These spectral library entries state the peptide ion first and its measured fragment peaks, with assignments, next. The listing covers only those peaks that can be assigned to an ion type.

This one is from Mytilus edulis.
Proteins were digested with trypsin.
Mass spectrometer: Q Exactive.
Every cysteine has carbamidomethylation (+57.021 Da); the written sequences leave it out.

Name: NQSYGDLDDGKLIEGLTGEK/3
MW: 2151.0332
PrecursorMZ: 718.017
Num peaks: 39
186.123 25 internal-GK
201.123 36 internal-DL-CO
215.139 11 internal-LT
223.107 42 internal-SY-CO
225.098 8 b(2)-H2O
226.082 75 b(2)-NH3
227.173 7 internal-LI
229.117 12 internal-DL
243.109 56 b(2)
243.131 8 internal-IE
251.102 11 internal-SY
258.144 14 y(2)-H2O
276.156 7 y(2)
300.157 12 internal-IEG
312.129 21 b(3)-H2O
333.176 39 y(3)
336.117 30 internal-YGD
423.151 23 internal-SYGD
434.223 61 y(4)
572.831 10 y(11)^2
604.330 66 y(6)
630.342 7 y(12)^2
630.846 10 y(12)^2 13C
687.854 19 y(13)^2
733.372 100 y(7)
744.393 39 y(14)^2
821.422 7 y(16)-H2O^2
828.447 8 y(8)-H2O
830.428 62 y(16)^2
846.452 81 y(8)
911.953 31 y(17)^2
946.453 9 y(18)-H2O^2
955.484 59 y(18)^2
959.542 90 y(9)
1087.622 10 y(10)
1144.651 48 y(11)
1175.517 10 b(11)-H2O
1259.675 12 y(12)
1374.719 26 y(13)
ID confidence: secure

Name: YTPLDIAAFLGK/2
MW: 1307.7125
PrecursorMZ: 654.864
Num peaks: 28
120.081 67 imm F
129.102 34 y(1)-H2O
130.086 6 y(1)-NH3
136.076 100 imm Y
147.113 18 y(1)
183.149 89 internal-PL-CO
186.123 6 y(2)-H2O
201.123 14 internal-LD-CO
204.134 39 y(2)
211.145 24 internal-PL
219.113 6 internal-AF
229.118 6 internal-LD
237.123 61 a(2)
247.107 6 b(2)-H2O
265.118 19 b(2)
290.150 5 internal-AAF
300.156 14 internal-DIA
317.218 28 y(3)
326.171 60 internal-PLD
371.192 20 internal-DIAA
439.258 13 internal-PLDI
464.286 24 y(4)
522.808 23 y(10)^2
535.326 8 y(5)
581.326 8 internal-PLDIAA
719.443 20 y(7)
834.471 68 y(8)
1044.609 27 y(10)
ID confidence: secure

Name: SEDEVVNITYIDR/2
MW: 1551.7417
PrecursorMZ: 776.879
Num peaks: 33
136.075 29 imm Y
175.118 38 y(1)
189.086 15 a(2)
199.070 3 b(2)-H2O
200.138 4 internal-NI-CO
214.117 4 internal-VN
217.081 29 b(2)
227.066 3 internal-ED-H2O
228.133 11 internal-NI
245.076 43 internal-ED
265.116 3 internal-TY
273.119 3 y(2)-NH3
290.145 5 y(2)
314.098 4 b(3)-H2O
332.108 35 b(3)
344.145 20 internal-DEV
386.199 3 y(3)-NH3
403.230 5 y(3)
433.156 5 a(4)
443.141 14 b(4)-H2O
461.152 34 b(4)
532.224 6 a(5)
560.219 6 b(5)
566.291 12 y(4)
667.341 42 y(5)
780.424 22 y(6)
877.444 6 y(7)-NH3
894.465 78 y(7)
976.513 4 y(8)-NH3
993.533 100 y(8)
1092.602 31 y(9)
1221.638 14 y(10)
1336.667 14 y(11)
ID confidence: secure

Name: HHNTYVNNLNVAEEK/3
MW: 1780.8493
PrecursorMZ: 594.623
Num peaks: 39
129.102 52 y(1)-H2O
130.086 14 y(1)-NH3
136.075 88 imm Y
147.112 37 y(1)
186.123 7 internal-VN-CO
200.139 66 internal-NL-CO
201.086 8 internal-AE
214.118 26 internal-VN
228.133 24 internal-NL
229.093 11 internal-NN
245.611 12 b(4)^2
252.107 10 internal-HN
258.145 31 y(2)-H2O
275.125 68 b(2)
276.155 32 y(2)
342.178 8 internal-NNL
353.155 7 internal-HNT
371.155 28 b(3)-H2O
387.187 32 y(3)-H2O
389.170 8 b(3)
405.197 23 y(3)
433.698 10 b(7)^2
472.206 44 b(4)-H2O
476.235 52 y(4)
490.213 50 b(4)
575.300 55 y(5)
625.281 23 a(5)
635.267 48 b(5)-H2O
653.278 58 b(5)
672.318 10 y(6)-NH3
689.343 100 y(6)
752.340 49 b(6)
802.425 33 y(7)
866.390 37 b(7)
916.472 9 y(8)
917.467 9 y(8) 13C
980.436 14 b(8)
1013.490 13 y(9)-NH3
1030.519 20 y(9)
ID confidence: secure

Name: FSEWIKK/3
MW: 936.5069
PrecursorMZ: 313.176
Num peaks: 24
74.060 3 y(1)^2
84.044 3 imm E-H2O
84.081 21 imm K-NH3
86.096 13 imm L/I
102.055 2 imm E
120.080 100 imm F
129.102 24 y(1)-H2O
130.086 7 y(1)-NH3
147.112 12 y(1)
159.091 15 imm W
189.086 18 internal-SE-CO
207.112 2 a(2)
217.080 6 internal-SE
242.185 2 internal-IK
257.195 3 y(2)-H2O
258.180 2 y(2)-NH3
272.174 5 internal-WI-CO
275.206 12 y(2)
300.168 1 internal-WI
343.203 4 y(5)-H2O^2
388.290 4 y(3)
395.725 2 y(6)^2
403.160 2 internal-SEW
574.368 9 y(4)
ID confidence: secure

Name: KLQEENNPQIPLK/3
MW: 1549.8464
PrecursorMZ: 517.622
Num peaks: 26
129.102 96 y(1)-H2O
130.086 37 y(1)-NH3
147.112 56 y(1)
242.185 10 b(2)
260.195 18 y(2)
339.202 26 internal-PQI
339.711 4 y(6)-NH3^2
348.224 29 y(6)^2
352.233 4 b(3)-H2O
353.218 4 b(3)-NH3
357.248 100 y(3)
370.242 11 b(3)
387.147 4 internal-QEE
436.253 11 internal-PQIP
470.332 28 y(4)
499.286 9 b(4)
581.367 13 y(5)-NH3
598.389 10 y(5)
610.321 9 b(5)-H2O
628.327 11 b(5)
637.330 7 b(11)-H2O^2
695.442 52 y(6)
724.353 16 b(6)-H2O
725.342 19 b(6)-NH3
839.385 17 b(7)-NH3
856.408 11 b(7)
ID confidence: secure